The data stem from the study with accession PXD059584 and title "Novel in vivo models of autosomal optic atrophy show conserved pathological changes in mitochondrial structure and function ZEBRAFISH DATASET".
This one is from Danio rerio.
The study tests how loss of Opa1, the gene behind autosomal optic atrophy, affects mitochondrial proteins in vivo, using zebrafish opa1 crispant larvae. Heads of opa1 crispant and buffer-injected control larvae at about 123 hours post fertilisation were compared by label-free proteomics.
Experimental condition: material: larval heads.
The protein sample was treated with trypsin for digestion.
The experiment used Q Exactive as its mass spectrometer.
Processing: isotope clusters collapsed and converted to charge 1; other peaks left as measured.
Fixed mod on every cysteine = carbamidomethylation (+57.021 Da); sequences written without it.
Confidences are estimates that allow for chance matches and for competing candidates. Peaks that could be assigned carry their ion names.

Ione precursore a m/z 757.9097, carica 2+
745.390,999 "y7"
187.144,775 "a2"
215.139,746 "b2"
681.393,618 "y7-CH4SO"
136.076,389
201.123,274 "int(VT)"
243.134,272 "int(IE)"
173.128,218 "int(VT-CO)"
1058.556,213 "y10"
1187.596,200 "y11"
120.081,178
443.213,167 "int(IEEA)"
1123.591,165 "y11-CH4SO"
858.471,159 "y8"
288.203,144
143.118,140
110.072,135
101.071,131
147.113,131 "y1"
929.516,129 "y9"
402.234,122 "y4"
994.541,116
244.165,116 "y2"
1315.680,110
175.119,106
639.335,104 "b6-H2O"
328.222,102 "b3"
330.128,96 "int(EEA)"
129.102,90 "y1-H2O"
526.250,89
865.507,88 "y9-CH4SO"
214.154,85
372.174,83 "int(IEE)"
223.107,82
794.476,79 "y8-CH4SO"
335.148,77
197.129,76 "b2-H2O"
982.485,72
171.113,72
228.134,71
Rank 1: TIIEEAIPM[Oxidation]VTGPK
Assignment confidence: more likely than not, 70%
Runners-up: TIIEEAIP[Oxidation]MVTGPK, less likely, 25%